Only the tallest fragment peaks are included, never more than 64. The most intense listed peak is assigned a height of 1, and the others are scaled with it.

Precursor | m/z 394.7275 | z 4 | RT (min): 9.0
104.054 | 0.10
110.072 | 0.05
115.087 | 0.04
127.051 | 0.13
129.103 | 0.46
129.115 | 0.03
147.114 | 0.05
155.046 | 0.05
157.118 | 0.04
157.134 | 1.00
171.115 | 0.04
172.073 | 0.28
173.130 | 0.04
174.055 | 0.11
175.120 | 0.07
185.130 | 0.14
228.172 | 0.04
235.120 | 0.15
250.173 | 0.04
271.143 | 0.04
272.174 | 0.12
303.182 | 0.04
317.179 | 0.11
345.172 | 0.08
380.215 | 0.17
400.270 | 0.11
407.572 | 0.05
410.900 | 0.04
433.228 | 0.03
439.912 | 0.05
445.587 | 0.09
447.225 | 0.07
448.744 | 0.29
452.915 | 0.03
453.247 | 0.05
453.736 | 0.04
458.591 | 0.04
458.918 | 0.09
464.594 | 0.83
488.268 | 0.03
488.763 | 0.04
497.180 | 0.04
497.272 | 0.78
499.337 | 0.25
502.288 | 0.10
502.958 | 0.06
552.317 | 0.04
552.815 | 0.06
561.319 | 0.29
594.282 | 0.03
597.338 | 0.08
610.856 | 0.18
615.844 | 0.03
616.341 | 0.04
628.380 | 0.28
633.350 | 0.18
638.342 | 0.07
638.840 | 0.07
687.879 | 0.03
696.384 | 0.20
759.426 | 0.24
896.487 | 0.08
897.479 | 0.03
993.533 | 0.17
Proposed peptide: AIGNVKPHMEVKPR
Confidence: 99%
Elemental formula: C69H118N22O18S; Precursor error: +5.9 ppm; Cleavages seen: 13 of 13; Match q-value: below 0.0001; Measured neutral mass: 1574.881 Da
Annotation:
104.054 → imm M
110.072 → imm H
129.115 → imm R
157.134 → a2
171.115 → internal IG
172.073 → internal GN
175.120 → y1
185.130 → b2
228.172 → internal VK
235.120 → internal PH
250.173 → y4++
271.143 → internal GNV
272.174 → y2
380.215 → y6++
400.270 → y3
407.572 → y10+++
445.587 → y11+++
448.744 → y7++
464.594 → y12+++
488.268 → y8-H2O++
488.763 → y8-NH3++
497.272 → y8++
499.337 → y4
502.288 → y13+++
552.317 → y9-H2O++
552.815 → y9-H2O++ isotope
561.319 → y9++
610.856 → y10++
628.380 → y5
687.879 → y12-NH3++
696.384 → y12++
759.426 → y6
896.487 → y7
993.533 → y8

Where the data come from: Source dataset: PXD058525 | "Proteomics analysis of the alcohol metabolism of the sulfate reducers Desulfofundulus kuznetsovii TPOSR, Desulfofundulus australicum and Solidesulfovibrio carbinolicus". The sample: material: cells; genotype: wild type; treatment: electron donor: ethanol; dose: 20 mM; medium: sulfate basal medium with cobalt and vitamin B12; time: mid-exponential phase. Protease used: trypsin. Precursors were fragmented using HCD; instrument: Orbitrap Exploris 480.